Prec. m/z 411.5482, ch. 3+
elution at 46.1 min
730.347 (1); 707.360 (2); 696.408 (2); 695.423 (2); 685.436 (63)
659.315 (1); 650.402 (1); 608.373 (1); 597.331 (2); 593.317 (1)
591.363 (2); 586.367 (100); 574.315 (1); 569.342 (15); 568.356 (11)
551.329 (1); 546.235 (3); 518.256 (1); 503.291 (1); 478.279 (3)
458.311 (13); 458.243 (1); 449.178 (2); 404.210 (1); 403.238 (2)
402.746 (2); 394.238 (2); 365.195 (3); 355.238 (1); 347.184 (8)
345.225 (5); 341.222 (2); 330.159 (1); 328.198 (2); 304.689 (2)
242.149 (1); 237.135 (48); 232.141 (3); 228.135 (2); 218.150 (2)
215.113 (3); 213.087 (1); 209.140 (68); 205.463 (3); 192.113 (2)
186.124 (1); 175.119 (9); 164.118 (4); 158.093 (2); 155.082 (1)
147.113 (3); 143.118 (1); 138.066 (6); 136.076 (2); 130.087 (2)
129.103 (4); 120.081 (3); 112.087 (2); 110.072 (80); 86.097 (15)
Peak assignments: 147.11 y(1), 218.15 y(2), 404.21 y(4), 503.29 y(5), 574.32 y(6), 449.18 b(4), 546.24 b(5), 659.32 b(6), 330.16 b(6)²⁺, 730.35 b(7), 129.10 y(1)-H2O, 130.09 y(1)-NH3, 155.08 a(2), 242.15 AVA internal, 86.10 imm. L/I, 110.07 imm. H
Sequence: [-18.0106]-EAHEPLAVADAK - toss-up, 50%; or another sequence or form - toss-up, 50%

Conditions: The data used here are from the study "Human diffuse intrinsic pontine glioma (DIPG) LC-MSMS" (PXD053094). Sample origin: Homo sapiens. The study examines how H3.3K27M oncohistones drive CREB5/ID1 expression to sustain stem-like states in diffuse intrinsic pontine glioma cells, and how CREB5 cooperates with BRG1. Flag-tag immunoprecipitation coupled with mass spectrometry was used to identify interaction partners of a Flag-tagged bait, compared with an empty-vector control. Whole-cell lysates of DIPG cells immunoprecipitated with anti-Flag affinity gel, eluates run on SDS-PAGE, Coomassie-stained bands excised, in-gel digested and analysed by LC-MS/MS on a Q Exactive HF; database search against human UniProt at 1% FDR. Experimental condition: material: anti-Flag immunoprecipitate from whole-cell lysate; extract: Flag affinity pull-down, SDS-PAGE gel bands. Digested with trypsin. Instrument used: Q Exactive HF. Fragmentation used: HCD.